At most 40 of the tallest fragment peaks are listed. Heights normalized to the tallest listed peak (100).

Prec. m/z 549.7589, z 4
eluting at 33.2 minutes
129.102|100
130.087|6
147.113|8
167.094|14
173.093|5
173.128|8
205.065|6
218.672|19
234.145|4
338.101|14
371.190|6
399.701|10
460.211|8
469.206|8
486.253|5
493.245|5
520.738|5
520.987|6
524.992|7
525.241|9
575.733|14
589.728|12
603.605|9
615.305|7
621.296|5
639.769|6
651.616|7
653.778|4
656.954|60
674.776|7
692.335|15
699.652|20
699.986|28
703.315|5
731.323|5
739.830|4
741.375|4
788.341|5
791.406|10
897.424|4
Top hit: [Carbamidomethyl]-VKC[Carbamidomethyl]YRC[Carbamidomethyl]GETGHVAINC[Carbamidomethyl]SK
Probability: 30%
Could also be: VKC[Carbamidomethyl]YRC[Carbamidomethyl]GETGH[Carbamidomethyl]VAINC[Carbamidomethyl]SK (25%); VKC[Carbamidomethyl]YRC[Carbamidomethyl]GE[Carbamidomethyl]TGHVAINC[Carbamidomethyl]SK (10%)
The fragments leave the site open.
Annotation (best match): {"y1+": 147.113, "y2+": 234.145, "y5+": 621.296, "y6+": 692.335, "y7+": 791.406, "y9++": 493.245, "b11++": 703.315, "b11+++": 469.206, "y1-NH3+": 130.087, "a1+": 129.102}

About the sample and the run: The sample was prepared from Homo sapiens. Sample conditions: material: CD4+ T helper cells (TH0 culture); treatment: UV crosslinking; extract: oligo-dT RNA interactome capture eluate, RNase treated. Peptides were produced with trypsin as the protease. MS/MS on Q Exactive HF, fragmentation by HCD.